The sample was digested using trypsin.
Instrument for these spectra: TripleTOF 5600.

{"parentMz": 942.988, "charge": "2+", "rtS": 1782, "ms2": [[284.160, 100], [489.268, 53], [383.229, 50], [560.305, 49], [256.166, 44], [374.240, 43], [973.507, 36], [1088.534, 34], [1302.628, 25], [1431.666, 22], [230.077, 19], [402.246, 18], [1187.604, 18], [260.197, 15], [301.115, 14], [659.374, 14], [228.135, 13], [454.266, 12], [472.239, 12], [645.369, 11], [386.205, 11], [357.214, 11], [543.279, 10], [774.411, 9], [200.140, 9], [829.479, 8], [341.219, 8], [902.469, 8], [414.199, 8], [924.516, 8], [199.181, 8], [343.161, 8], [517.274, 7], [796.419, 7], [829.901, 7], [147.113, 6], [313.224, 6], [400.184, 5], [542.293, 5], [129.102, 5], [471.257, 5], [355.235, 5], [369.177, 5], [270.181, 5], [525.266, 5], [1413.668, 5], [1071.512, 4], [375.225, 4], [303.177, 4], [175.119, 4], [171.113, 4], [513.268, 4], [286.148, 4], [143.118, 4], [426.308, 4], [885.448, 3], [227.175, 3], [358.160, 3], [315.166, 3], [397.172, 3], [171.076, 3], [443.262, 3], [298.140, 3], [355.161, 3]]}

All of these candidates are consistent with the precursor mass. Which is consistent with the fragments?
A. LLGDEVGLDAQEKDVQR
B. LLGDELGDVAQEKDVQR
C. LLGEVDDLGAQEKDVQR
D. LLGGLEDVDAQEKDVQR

LLGGLEDVDAQEKDVQR, labeled D. Matched b and y ions per candidate: 11 for A, 11 for B, 10 for C and 15 for D.

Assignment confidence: 0.99
Matched peaks:
175.119	y1
303.177	y2
402.246	y3
517.274	y4
645.369	y5
774.411	y6
902.469	y7
973.507	y8
1088.534	y9
1187.604	y10
1302.628	y11
1431.666	y12
829.901	y15^2
227.175	b2
341.219	b4
286.148	y2-17
885.448	y7-17
1071.512	y9-17
1413.668	y12-18
199.181	a2
313.224	a4
228.135	internal LGG
343.161	internal DVQ
358.160	internal LED
386.205	internal QEK
414.199	internal VDAQ
471.257	internal KDVQ
472.239	internal EKDV